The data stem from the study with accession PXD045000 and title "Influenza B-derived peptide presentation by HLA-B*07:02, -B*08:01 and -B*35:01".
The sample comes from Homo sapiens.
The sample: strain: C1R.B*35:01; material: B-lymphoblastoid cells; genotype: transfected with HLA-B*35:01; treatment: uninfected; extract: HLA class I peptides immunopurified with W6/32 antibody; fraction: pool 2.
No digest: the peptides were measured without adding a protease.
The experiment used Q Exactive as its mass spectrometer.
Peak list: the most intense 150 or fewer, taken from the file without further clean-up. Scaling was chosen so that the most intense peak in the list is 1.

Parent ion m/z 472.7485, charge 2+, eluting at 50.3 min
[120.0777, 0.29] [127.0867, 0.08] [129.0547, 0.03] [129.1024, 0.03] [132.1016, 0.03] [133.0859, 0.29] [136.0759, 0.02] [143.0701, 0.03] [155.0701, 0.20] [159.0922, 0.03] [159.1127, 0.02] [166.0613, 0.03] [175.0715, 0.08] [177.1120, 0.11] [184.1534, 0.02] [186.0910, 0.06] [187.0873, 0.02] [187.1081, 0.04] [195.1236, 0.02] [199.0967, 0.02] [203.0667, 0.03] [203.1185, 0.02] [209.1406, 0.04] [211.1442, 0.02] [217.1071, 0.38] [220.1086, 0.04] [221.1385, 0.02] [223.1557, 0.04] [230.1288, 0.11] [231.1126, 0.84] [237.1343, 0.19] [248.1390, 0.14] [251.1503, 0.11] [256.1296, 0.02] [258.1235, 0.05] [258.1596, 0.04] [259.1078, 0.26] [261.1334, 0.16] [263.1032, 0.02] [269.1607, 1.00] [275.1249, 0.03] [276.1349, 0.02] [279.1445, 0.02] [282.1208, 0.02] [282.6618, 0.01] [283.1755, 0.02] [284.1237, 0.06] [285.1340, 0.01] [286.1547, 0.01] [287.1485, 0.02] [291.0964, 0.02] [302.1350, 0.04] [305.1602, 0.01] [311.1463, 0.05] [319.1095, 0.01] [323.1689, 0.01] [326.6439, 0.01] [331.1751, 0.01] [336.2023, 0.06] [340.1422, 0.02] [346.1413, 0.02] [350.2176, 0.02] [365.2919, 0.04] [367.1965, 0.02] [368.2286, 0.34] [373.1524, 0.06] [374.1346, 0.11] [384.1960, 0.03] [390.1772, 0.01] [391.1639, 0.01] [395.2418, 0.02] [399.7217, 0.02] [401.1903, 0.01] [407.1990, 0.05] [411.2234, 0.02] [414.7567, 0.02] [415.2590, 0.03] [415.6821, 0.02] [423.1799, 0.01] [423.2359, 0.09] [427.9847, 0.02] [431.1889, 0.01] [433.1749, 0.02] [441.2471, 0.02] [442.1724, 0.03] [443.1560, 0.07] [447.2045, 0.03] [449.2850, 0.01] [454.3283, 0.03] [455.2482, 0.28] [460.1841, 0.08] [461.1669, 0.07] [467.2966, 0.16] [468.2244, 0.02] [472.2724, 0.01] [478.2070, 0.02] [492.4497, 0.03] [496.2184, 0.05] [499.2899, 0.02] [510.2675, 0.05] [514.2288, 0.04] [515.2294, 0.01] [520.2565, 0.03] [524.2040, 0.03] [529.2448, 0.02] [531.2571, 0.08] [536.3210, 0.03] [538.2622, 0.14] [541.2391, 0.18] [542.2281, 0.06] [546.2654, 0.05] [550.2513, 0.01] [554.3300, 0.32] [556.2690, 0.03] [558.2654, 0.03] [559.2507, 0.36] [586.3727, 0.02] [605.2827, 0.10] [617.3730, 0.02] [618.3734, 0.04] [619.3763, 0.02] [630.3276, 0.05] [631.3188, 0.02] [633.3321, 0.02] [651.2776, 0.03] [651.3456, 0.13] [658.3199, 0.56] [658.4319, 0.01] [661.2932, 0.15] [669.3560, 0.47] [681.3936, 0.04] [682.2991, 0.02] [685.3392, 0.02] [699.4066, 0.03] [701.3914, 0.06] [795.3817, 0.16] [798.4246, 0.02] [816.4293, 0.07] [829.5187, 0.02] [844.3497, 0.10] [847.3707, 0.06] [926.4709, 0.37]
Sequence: QFDSVVHL, 99%
Modifications: none
Monoisotopic mass: 943.4763 Da
Error: +6.5 ppm
Intensity explained: 47%
Protein match: Suppressor of cytokine signaling 2 (SOCS2, O14508)
Protein positions: 118-125
Species: Homo sapiens
Observed mass: 943.482 Da
Residues whose order the peaks leave open: none
Fragment matches: {"132.1016": "y1", "159.1127": "internal-SV-CO", "175.0715": "internal-DS-CO", "187.1081": "internal-SV", "203.0667": "internal-DS", "209.1406": "internal-VH-CO", "237.1343": "internal-VH", "248.1390": "a2", "251.1503": "y2-H2O", "258.1235": "b2-H2O", "259.1078": "b2-NH3", "263.1032": "internal-FD", "269.1607": "y2", "276.1349": "b2", "284.1237": "internal-DSV-H2O", "302.1350": "internal-DSV", "336.2023": "internal-VVH", "350.2176": "y3-H2O", "368.2286": "y3", "373.1524": "b3-H2O", "374.1346": "b3-NH3", "391.1639": "b3", "407.1990": "b7 2+", "423.2359": "internal-SVVH", "449.2850": "y4-H2O", "460.1841": "b4-H2O", "461.1669": "b4-NH3", "467.2966": "y4", "536.3210": "y5-H2O", "554.3300": "y5", "559.2507": "b5-H2O", "651.3456": "y6-H2O", "658.3199": "b6-H2O", "669.3560": "y6", "795.3817": "b7-H2O", "798.4246": "y7-H2O", "816.4293": "y7"}